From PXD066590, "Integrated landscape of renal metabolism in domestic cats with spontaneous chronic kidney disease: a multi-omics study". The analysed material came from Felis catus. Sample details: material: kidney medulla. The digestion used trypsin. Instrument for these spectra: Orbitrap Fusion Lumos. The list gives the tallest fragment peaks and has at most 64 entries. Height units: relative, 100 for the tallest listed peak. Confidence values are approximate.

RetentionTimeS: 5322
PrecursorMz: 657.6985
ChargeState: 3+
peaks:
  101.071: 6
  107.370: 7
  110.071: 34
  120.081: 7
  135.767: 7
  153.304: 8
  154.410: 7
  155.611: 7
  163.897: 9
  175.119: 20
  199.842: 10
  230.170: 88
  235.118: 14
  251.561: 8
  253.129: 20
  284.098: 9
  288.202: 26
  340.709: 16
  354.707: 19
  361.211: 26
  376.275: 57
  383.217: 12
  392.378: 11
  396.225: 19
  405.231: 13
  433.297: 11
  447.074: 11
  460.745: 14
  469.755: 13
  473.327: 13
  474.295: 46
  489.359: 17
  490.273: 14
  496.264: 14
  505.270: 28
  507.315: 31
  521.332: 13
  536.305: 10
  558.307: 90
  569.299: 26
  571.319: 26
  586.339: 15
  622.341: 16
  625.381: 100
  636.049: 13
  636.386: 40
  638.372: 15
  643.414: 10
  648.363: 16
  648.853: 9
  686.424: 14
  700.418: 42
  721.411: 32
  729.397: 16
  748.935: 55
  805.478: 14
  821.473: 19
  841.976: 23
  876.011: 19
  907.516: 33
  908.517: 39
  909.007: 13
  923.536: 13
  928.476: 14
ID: [TMT6plex]-IMPHTEAQIVDMK[TMT6plex]
Assignment confidence: 98%
Molecular formula: C81[13C]8H149N19[15N]2O24S2
Monoisotopic mass: 1970.0735 Da
Matched intensity: 34%
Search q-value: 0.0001
Source protein: Medium-chain acyl-CoA ligase ACSF2, mitochondrial (ACSF2, A0ABI8ADC0)
Position in protein: 408-420
Species: Felis catus
Neutral mass: 1970.074 Da
Order not shown by the fragments: I1-M2, P3-H4
Matched peaks:
  230.17 whole tag
  376.28 y1
  474.30 b2
  110.07 immonium H
  721.41 y4
  507.32 y2
  505.27 b7^2
  361.21 y4^2
  569.30 b8^2
  396.23 b5-H2O^2
  354.71 b4^2
  622.34 y3
  460.75 b6-H2O^2
  496.26 b7-H2O^2
  405.23 b5^2
  469.76 b6^2
  101.07 immonium Q